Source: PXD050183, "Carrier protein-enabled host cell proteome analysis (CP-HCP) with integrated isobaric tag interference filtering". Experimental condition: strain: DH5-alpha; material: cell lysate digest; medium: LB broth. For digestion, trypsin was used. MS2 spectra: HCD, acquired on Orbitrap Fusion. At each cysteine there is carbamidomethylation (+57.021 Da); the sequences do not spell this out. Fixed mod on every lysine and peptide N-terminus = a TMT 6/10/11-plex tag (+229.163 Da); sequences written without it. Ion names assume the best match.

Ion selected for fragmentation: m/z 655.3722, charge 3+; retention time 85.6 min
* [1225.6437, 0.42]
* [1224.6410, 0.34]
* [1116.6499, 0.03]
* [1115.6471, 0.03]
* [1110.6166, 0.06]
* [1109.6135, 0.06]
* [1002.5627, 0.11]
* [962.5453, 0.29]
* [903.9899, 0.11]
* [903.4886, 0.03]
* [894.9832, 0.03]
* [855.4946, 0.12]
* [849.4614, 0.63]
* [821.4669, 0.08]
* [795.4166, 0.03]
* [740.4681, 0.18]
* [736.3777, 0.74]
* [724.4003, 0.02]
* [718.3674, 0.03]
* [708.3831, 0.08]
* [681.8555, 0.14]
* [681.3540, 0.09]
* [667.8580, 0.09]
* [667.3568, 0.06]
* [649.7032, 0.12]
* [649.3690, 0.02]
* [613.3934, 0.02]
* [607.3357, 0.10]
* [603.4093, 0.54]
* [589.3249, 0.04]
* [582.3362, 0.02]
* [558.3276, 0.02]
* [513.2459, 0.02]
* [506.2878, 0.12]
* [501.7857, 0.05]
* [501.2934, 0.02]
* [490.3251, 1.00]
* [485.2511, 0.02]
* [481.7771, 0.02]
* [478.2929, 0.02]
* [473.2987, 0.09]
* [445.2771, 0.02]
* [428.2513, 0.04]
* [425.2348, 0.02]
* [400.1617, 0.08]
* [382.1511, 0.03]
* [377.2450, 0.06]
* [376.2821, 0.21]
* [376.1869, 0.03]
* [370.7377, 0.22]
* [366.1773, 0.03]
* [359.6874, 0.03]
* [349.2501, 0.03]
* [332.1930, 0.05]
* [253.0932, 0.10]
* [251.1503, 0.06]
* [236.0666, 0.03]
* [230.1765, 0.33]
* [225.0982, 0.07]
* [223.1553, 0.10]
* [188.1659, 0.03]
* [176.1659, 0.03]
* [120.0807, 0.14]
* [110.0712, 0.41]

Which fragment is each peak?
y1 376.2821, y2 490.3251, y3 603.4093, y4 740.4681, y4++ 370.7377, y5 855.4946, y5++ 428.2513, y6 1002.5627, y6++ 501.7857, y7 1115.6471, y7++ 558.3276, b1 377.2450, b2 506.2878, b3 607.3357, b4 736.3777, b5 849.4614, b6 962.5453, b7 1109.6135, b8 1224.6410, b9++ 681.3540, y2-NH3 473.2987, b3-H2O 589.3249, b4-H2O 718.3674, a1 349.2501, a2 478.2929, a4 708.3831, a5 821.4669, precursor-H2O+++ 649.3690, precursor-NH3+++ 649.7032, internal-HI-CO 223.1553, internal-DH-CO 225.0982, internal-HI 251.1503, internal-DH 253.0932, internal-DHI 366.1773, internal-IFD 376.1869, internal-FDH 400.1617, internal-IFDH 513.2459, immonium H 110.0712, immonium F 120.0807, b9++ isotope 681.8555, b7 isotope 1110.6166, y7 isotope 1116.6499, b8 isotope 1225.6437

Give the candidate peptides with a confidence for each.
* FETEIIFDHINK (prob. 99%)

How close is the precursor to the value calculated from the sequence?
The calculated value is m/z 655.3680, and the resulting error is +6.5 ppm.